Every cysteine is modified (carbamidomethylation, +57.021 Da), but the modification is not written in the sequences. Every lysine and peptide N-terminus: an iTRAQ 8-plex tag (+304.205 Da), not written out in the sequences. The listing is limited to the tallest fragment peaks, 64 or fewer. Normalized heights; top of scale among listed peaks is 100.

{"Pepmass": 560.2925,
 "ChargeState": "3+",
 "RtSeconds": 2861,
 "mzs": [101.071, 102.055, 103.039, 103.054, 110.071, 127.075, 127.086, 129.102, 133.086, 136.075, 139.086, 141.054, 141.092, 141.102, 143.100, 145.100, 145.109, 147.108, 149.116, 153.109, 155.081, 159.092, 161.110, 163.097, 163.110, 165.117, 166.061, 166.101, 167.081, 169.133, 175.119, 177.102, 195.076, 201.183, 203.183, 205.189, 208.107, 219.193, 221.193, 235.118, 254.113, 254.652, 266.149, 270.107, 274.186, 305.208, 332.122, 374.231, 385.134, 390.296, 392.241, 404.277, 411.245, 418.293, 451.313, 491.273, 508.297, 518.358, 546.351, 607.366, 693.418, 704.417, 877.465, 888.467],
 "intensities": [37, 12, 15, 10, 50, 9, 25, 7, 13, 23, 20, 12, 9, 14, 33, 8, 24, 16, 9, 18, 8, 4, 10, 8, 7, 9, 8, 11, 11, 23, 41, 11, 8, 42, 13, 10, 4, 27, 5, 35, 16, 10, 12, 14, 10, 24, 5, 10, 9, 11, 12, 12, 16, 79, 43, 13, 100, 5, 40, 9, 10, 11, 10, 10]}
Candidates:
  LQFDS(ph)PVPHVR: secure
Modified residues: phosphorylation on S5
Precursor mass error: +0.6 ppm
Matched intensity: 40%
Bonds covered: 9 of 10
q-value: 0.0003
Source protein: Pyruvate kinase (Pyk, O62619)
Location: 36-46
Order not fixed by the main ion series: D4-S5
Peaks accounted for: 101.071 imm(Q) | 110.071 imm(H) | 175.119 y1 | 254.652 y4++ | 274.186 y2 | 390.296 a1 | 411.245 y3 | 418.293 b1 | 491.273 y4-NH3 | 508.297 y4 | 518.358 a2 | 546.351 b2 | 607.366 y5 | 693.418 b3 | 704.417 y6 | 877.465 b5-H3PO4 | 888.467 y8-H3PO4

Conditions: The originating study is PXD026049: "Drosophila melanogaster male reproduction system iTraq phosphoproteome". The biological source of the sample is Drosophila melanogaster. Male reproductive systems (testis, accessory gland, ejaculatory duct and bulb) dissected; proteins extracted, digested, iTRAQ-labelled, phosphopeptides enriched with TiO2; LC-MS/MS on Q Exactive HF. Sample conditions: material: male reproductive system (testis, accessory gland, ejaculatory duct, ejaculatory bulb); extract: TiO2 phosphopeptide enrichment; mixed conditions: Wolbachia wMel-infected and uninfected males, 3 replicates each. Enzyme: trypsin. Spectra were recorded on Q Exactive HF using HCD fragmentation.